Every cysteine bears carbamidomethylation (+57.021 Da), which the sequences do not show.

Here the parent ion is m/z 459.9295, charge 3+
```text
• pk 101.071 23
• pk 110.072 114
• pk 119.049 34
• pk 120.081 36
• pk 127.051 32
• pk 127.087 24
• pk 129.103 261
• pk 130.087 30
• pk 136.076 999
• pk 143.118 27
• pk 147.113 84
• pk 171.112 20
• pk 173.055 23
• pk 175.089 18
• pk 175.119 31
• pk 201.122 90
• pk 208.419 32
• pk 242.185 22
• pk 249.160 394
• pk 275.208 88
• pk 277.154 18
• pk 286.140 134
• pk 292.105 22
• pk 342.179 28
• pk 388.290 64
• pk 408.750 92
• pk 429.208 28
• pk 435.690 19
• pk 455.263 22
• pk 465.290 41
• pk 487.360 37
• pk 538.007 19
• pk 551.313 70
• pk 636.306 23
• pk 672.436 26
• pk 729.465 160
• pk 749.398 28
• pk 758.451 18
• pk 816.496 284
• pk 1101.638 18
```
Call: YLGDLSGGQVLKK
P(correct): 0.99
Mods: none; Precursor mass error: +0.2 ppm; Cleavages seen: 9 of 12; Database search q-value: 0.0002
Ion assignments: 101.071 Imm-Q; 129.103 y1-H2O; 130.087 y1-NH3; 136.076 Imm-Y; 143.118 internal-LG-CO; 147.113 y1; 171.112 internal-LG; 173.055 internal-GD; 201.122 internal-LS; 242.185 internal-LK; 249.160 a2; 275.208 y2; 277.154 b2; 286.140 internal-LGD; 342.179 internal-GGQV; 388.290 y3; 408.750 y8^2+; 465.290 y9^2+; 487.360 y4; 551.313 y11^2+; 672.436 y6; 729.465 y7; 816.496 y8; 1101.638 y11

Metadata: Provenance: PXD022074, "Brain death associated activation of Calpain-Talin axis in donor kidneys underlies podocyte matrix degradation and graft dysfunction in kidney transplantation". In terms of species, the sample is from Homo sapiens. Experimental condition: run type: fraction series; material: kidney cortex biopsy, pooled; fraction: gel slice 17. The enzyme used for digestion was trypsin. Recorded on Q Exactive HF.